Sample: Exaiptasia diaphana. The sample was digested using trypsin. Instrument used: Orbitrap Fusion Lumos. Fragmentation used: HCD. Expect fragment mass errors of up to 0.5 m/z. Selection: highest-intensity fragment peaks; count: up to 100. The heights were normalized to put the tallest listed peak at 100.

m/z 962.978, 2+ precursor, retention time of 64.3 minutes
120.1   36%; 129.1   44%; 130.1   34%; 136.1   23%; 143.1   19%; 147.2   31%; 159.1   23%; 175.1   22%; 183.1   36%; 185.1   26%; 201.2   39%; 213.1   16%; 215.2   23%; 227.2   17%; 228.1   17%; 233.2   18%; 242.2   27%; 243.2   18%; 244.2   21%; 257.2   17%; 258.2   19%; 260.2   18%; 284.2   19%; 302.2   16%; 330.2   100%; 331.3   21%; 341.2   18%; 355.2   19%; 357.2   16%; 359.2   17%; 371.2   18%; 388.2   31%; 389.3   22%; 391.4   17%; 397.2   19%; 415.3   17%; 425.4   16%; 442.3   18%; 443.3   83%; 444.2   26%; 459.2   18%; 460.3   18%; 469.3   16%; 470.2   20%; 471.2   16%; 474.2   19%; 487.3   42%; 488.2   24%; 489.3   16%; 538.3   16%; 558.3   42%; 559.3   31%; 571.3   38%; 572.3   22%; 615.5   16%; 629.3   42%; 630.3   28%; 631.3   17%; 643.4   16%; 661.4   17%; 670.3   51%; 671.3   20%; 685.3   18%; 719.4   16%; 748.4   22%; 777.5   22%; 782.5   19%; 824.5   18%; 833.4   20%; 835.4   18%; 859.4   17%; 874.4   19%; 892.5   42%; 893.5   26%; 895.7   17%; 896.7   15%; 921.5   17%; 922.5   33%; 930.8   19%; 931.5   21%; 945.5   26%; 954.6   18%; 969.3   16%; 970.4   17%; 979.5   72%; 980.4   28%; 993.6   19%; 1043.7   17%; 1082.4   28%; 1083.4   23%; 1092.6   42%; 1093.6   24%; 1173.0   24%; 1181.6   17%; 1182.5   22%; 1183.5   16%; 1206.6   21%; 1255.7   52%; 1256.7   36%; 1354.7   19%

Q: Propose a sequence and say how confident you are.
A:
1. (ac)-SAEIQVYISGSSGSQEIK, 0.99

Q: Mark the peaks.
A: 129.1 [y1-H2O] | 136.1 [imm. Y] | 147.2 [y1] | 183.1 [b2-H2O] | 201.2 [b2] | 260.2 [y2] | 302.2 [a3] | 330.2 [b3] | 389.3 [y3] | 415.3 [a4] | 443.3 [b4] | 444.2 [b4 isotope] | 571.3 [b5] | 643.4 [y6-H2O] | 661.4 [y6] | 670.3 [b6] | 671.3 [b6 isotope] | 748.4 [y7] | 833.4 [b7] | 835.4 [y8] | 892.5 [y9] | 893.5 [y9 isotope] | 979.5 [y10] | 980.4 [y10 isotope] | 1092.6 [y11] | 1093.6 [y11 isotope] | 1255.7 [y12] | 1256.7 [y12 isotope] | 1354.7 [y13]

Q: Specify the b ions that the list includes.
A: b2, b3, b4, b5, b6 and b7.

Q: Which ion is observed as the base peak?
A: The signal at m/z 330.2 is annotated b3: the first 3 residues (SAE), charge 1+.

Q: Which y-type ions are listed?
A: y1, y2, y3, y6, y7, y8, y9, y10, y11, y12 and y13.